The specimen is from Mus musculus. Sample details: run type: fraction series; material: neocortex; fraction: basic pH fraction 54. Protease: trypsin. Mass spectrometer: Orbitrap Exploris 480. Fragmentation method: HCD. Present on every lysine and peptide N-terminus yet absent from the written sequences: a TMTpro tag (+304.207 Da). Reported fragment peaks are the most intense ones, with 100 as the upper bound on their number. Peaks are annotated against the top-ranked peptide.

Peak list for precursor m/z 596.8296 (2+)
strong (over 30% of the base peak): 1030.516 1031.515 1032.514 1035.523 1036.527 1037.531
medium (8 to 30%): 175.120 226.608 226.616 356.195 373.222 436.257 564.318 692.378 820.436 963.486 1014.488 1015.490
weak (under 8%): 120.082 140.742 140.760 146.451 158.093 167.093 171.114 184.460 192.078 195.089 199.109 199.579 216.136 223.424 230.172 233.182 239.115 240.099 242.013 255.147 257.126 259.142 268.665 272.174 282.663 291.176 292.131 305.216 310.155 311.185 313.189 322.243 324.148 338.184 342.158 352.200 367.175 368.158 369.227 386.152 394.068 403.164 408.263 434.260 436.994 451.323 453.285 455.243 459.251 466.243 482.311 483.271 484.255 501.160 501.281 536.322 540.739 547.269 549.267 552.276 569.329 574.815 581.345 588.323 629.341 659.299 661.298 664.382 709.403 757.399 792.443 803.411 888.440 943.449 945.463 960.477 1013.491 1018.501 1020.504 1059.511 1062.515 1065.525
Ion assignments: {"158.093": "y1-NH3", "175.120": "y1", "259.142": "y2-NH3", "305.216": "tag ion", "356.195": "y3-NH3", "373.222": "y3", "408.263": "a1", "436.257": "b1", "483.271": "y4-H2O", "484.255": "y4-NH3", "501.281": "y4", "536.322": "a2", "564.318": "b2", "629.341": "y5", "664.382": "a3", "692.378": "b3", "757.399": "y6", "792.443": "a4", "803.411": "b4-NH3", "820.436": "b4"}
Candidates, best first:
* MQQQPTR - 99%
PTMs: only the fixed ones | Chemical formula: C43[13C]7H86N14[15N]2O15S | Precursor mass error: +7.7 ppm | Explained intensity: 21% | Source protein: ATP-binding cassette sub-family F member 3 (Abcf3, Q8K268) | Organism: Mus musculus | Stretches of unproven order: P5-T6